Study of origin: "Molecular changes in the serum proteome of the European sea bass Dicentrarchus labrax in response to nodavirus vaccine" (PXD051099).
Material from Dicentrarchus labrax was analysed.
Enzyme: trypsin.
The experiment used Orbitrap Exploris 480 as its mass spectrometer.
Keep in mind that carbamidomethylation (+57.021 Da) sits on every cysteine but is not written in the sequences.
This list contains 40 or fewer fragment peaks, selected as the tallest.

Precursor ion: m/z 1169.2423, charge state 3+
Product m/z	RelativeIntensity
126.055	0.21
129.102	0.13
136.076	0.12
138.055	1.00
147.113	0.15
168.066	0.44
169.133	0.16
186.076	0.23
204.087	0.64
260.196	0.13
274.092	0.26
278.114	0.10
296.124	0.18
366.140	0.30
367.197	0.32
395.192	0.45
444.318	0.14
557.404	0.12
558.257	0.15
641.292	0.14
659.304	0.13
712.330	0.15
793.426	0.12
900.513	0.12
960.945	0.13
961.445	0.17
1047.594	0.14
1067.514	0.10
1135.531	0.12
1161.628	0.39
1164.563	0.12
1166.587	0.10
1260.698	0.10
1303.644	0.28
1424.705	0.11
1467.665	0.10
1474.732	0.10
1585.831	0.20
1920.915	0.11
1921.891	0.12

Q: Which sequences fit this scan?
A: [-17.0265]-QSPVYTASIHVHPEYNNPNNVNFNNDIALIK 99%

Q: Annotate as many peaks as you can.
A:
| m/z | ion |
|---|---|
| 395.192 | b(4) |
| 1161.628 | y(10) |
| 367.197 | a(4) |
| 1303.644 | b(12) |
| 1585.831 | y(14) |
| 296.124 | b(3) |
| 961.445 | b(17)(2+) iso1 |
| 147.113 | y(1) |
| 712.330 | b(7)-H2O |
| 558.257 | b(5) |
| 1047.594 | y(9) |
| 641.292 | b(6)-H2O |
| 444.318 | y(4) |
| 960.945 | b(17)(2+) |
| 129.102 | y(1)-H2O |
| 260.196 | y(2) |
| 659.304 | b(6) |
| 136.076 | imm Y |
| 900.513 | y(8) |
| 557.404 | y(5) |
| 793.426 | y(14)(2+) |
| 1067.514 | b(10) |
| 1260.698 | y(11) |
| 1474.732 | y(26)(2+) |
| 1166.587 | b(11) |
| 278.114 | b(3)-H2O |

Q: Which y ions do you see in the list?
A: y1, y2, y4, y5, y8, y9, y10, y11, y14 and y26.

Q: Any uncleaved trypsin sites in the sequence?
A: It has none.

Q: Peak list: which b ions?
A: b3, b4, b5, b6, b10, b11, b12 and b17.